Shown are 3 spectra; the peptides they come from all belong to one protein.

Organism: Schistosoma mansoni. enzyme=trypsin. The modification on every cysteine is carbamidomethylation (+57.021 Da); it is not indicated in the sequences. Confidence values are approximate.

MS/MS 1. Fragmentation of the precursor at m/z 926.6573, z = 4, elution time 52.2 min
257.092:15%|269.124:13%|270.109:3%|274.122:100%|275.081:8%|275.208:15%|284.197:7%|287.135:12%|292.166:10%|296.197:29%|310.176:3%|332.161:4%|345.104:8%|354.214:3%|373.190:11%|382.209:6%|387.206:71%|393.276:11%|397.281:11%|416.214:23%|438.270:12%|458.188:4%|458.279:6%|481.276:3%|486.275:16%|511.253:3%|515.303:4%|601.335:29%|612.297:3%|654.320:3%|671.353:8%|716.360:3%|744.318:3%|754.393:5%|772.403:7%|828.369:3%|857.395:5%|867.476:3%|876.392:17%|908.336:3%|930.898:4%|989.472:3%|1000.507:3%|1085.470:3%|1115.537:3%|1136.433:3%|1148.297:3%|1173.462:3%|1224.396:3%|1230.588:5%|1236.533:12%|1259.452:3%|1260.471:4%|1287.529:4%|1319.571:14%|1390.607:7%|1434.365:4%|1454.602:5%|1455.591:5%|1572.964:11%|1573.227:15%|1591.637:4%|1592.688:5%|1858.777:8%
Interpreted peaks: 275.21 is y2 +KK, 438.27 is y3 +Y, 601.34 is y4 +Y, 716.36 is y5 +D, 876.39 is y6 +C, 989.47 is y7 +I, 1236.53 is y9 +SC, 1454.60 is y11 +AM[Oxidation], 274.12 is b2 +LC, 387.21 is b3 +L, 486.28 is b4 +V, 671.35 is b6 +GQ, 772.40 is b7 +T, 1000.51 is b9 +ID, 1115.54 is b10 +D, 1319.57 is y10-CH4SO, 1390.61 is y11-CH4SO, 654.32 is b6-NH3, 754.39 is b7-H2O, 867.48 is b8-H2O, 458.28 is a4, 269.12 is internal NPG, 275.08 is internal NC, 287.14 is internal GQT, 292.17 is internal YK, 345.10 is internal DDN, 373.19 is internal CLV, 458.19 is internal IDDN
Top candidate: LCLVGQTIDDNLNNCNPGNHAM[Oxidation]SCICDYYKK
Conf.: near certain, 99%

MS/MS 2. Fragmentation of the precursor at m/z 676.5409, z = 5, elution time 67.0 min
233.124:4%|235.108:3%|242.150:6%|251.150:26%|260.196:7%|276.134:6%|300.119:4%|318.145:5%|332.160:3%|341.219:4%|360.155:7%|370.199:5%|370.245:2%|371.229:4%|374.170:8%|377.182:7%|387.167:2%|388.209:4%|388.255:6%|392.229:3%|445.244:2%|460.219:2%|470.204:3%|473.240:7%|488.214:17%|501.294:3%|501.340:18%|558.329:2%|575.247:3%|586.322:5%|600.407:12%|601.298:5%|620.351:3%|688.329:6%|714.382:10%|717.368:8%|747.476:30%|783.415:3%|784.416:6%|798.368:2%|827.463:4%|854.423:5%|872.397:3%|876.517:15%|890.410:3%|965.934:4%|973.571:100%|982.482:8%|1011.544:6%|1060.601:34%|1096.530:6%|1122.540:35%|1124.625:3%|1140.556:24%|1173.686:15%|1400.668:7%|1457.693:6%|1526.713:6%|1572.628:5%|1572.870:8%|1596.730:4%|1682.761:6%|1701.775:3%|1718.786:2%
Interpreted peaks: 260.20 is y2 +LK, 388.26 is y3 +Q, 501.34 is y4 +L, 600.41 is y5 +V, 747.48 is y6 +F, 876.52 is y7 +E, 973.57 is y8 +P, 1060.60 is y9 +S, 1173.69 is y10 +L, 251.15 is b2 +HL, 388.21 is b3 +H, 501.29 is b4 +I, 717.37 is b6 +TD, 854.42 is b7 +H, 982.48 is b8 +Q, 1140.56 is b10 +GT, 1400.67 is b12 +PY, 1457.69 is b13 +G, 1718.79 is b16 +SSS, 965.93 is b18++ +PD, 370.25 is y3-H2O, 371.23 is y3-NH3, 370.20 is b3-H2O, 1122.54 is b10-H2O, 1526.71 is b14-H2O, 1701.78 is b16-NH3, 242.15 is internal QL, 276.13 is internal FQ, 300.12 is internal SPD, 318.15 is internal PYG, 341.22 is internal VLQ, 360.16 is internal PDF, 374.17 is internal PEF, 473.24 is internal PEFV, 488.21 is internal PDFQ, 586.32 is internal PEFVL, 601.30 is internal PDFQL, 688.33 is internal PDFQLS, 714.38 is internal PEFVLQ
Top candidate: HLHITDHQGTPYGSSSPDFQLSPEFVLQLK
Conf.: near certain, 99%

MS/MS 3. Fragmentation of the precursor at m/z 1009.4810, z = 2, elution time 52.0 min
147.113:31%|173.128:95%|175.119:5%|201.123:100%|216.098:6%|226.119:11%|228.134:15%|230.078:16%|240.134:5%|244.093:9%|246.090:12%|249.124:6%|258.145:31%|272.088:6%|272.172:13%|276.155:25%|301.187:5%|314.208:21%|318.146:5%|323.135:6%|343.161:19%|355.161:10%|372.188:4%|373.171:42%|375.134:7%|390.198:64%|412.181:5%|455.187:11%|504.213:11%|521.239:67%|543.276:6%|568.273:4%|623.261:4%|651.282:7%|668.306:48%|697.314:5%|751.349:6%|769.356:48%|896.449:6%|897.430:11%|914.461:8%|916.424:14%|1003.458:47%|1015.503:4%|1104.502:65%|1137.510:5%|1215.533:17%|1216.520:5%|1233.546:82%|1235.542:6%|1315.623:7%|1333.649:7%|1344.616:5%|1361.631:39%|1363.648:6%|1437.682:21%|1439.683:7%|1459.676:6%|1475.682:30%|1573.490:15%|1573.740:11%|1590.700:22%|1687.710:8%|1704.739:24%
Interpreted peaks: 147.11 is y1 +K, 276.16 is y2 +E, 390.20 is y3 +N, 521.24 is y4 +M, 668.31 is y5 +F, 769.36 is y6 +T, 916.42 is y7 +F, 1003.46 is y8 +S, 1104.50 is y9 +T, 1233.55 is y10 +E, 1361.63 is y11 +K, 1475.68 is y12 +N, 1590.70 is y13 +D, 1704.74 is y14 +N, 201.12 is b2 +SL, 314.21 is b3 +L, 543.28 is b5 +ND, 914.46 is b8 +NKE, 1015.50 is b9 +T, 258.15 is y2-H2O, 372.19 is y3-H2O, 373.17 is y3-NH3, 504.21 is y4-NH3, 651.28 is y5-NH3, 751.35 is y6-H2O, 1215.53 is y10-H2O, 1216.52 is y10-NH3, 1344.62 is y11-NH3, 896.45 is b8-H2O, 897.43 is b8-NH3, 173.13 is a2, 216.10 is internal NE-CO, 228.13 is internal LN, 230.08 is internal ND, 244.09 is internal NE, 246.09 is internal MN, 249.12 is internal FT, 343.16 is internal LND, 375.13 is internal MNE
Top candidate: SLLNDNKETSFTFMNEK
Conf.: near certain, 99%

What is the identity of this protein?
Putative profilin splice variant 4 (PFN1, G4VTE3).

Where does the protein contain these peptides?
HLHITDHQGTPYGSSSPDFQLSPEFVLQLK (21-50), SLLNDNKETSFTFMNEK (51-67), LCLVGQTIDDNLNNCNPGNHAMSCICDYYKK (95-125).

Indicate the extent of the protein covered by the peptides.
78 of 128 residues (61%).